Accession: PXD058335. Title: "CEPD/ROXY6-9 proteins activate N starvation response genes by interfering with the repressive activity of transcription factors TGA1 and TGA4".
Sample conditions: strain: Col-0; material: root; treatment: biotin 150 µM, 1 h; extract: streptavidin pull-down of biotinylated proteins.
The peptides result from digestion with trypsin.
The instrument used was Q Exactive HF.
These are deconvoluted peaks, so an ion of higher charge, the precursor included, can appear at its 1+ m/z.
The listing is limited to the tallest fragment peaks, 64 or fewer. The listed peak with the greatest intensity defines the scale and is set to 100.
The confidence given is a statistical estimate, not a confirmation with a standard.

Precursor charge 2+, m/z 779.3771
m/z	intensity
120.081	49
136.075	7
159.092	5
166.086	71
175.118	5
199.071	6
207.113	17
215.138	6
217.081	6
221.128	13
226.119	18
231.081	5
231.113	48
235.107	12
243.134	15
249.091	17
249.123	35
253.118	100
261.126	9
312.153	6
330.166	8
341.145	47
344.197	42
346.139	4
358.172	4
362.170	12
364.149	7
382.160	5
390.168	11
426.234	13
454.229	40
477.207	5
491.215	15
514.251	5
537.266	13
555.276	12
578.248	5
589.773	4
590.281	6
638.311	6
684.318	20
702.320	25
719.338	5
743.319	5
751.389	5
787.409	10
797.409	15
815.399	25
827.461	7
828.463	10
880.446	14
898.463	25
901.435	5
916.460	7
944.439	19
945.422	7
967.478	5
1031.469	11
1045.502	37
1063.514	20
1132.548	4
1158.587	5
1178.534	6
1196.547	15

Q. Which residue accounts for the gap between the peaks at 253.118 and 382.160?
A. They sit 129.042 apart, and that matches glutamate (E) (residue mass 129.043).

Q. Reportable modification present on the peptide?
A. Yes, the peptide carries oxidation on M9.

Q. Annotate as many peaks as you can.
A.
166.086 y1 +F
253.118 y2 +S
382.160 y3 +E
1196.547 y10
249.123 b2 +FT
1063.514 b9
235.107 y2-H2O
364.149 y3-H2O
1132.548 y10-CH4SO
1178.534 y10-H2O
231.113 b2-H2O
344.197 b3-H2O
898.463 b8-H2O
1045.502 b9-H2O
1158.587 b10-H2O
221.128 a2
199.071 internal ES-H2O
215.138 internal TI
217.081 internal ES
226.119 internal PQ
231.081 internal TM[Oxidation]-H2O
243.134 internal LE
249.091 internal TM[Oxidation]
261.126 internal M[Oxidation]L
312.153 internal DIT-H2O
330.166 internal DIT
341.145 internal PQD
390.168 internal M[Oxidation]LE
454.229 internal IPQD
491.215 internal TM[Oxidation]LE
555.276 internal PQDIT
120.081 imm F

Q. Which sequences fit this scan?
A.
* FTIPQDITM[Oxidation]LESF (99%)

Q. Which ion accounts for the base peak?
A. m/z 253.118 represents y2, namely the last 2 residues (SF), charge 1+.

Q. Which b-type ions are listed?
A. b2 and b9.

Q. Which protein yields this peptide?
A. Signal transducer, putative (DUF3550/UPF0682) (At3g03570, F4J153), residues 595 to 607 (not unique: other genes encoding it, 2).

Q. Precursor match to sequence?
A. Against the calculated m/z of 779.3789, the error is -2.3 ppm.